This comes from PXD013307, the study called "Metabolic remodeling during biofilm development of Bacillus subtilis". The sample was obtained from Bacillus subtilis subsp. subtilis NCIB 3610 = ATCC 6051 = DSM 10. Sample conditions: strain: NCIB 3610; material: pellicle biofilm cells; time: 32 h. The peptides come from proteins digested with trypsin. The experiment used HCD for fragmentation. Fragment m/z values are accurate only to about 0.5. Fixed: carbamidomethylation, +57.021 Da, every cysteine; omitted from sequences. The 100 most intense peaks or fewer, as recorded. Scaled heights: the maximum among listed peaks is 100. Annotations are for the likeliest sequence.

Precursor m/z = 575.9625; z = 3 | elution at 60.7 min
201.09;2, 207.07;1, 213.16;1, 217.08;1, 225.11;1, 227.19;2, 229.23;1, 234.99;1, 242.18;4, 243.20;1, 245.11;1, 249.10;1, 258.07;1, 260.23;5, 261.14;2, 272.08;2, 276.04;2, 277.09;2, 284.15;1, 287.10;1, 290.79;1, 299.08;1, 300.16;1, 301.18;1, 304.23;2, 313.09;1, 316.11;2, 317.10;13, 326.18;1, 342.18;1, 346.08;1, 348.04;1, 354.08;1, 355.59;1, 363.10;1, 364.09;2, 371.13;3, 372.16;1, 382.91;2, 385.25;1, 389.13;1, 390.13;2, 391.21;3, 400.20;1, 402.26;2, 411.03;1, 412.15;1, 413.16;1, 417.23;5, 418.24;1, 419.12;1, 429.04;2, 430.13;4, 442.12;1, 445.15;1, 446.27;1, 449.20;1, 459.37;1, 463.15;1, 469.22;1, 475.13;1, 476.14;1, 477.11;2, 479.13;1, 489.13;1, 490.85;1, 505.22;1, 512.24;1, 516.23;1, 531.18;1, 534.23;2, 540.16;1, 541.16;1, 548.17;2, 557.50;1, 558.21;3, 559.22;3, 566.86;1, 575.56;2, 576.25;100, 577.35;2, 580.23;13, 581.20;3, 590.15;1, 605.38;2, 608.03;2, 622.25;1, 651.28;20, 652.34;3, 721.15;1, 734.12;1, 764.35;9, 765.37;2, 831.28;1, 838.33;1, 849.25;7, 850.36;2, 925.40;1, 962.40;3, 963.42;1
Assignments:
304.23: y2
417.23: y3
580.23: y4
651.28: y5
764.35: y6
382.91: y6²⁺
242.18: b2
371.13: b3
534.23: b4
605.38: b5
849.25: b7
962.40: b8
287.10: y2-NH3
400.20: y3-NH3
225.11: b2-NH3
354.08: b3-NH3
516.23: b4-H2O
418.24: y3+i
581.20: y4+i
652.34: y5+i
765.37: y6+i
850.36: b7+i
963.42: b8+i
Peptide: LQEYAEDILAYLER (very strong, 99%)
PTMs: none | Formula: C78H120N18O26 | Error: +2.1 ppm | Explained intensity: 29% | Cleavages seen: 10 of 13 | From protein: Polyketide synthase PksJ (pksJ, P40806) | Protein's organism: Bacillus subtilis | Neutral mass: 1724.866 Da | Stretches of unproven order: L1-Q2, E6-D7, E13-R14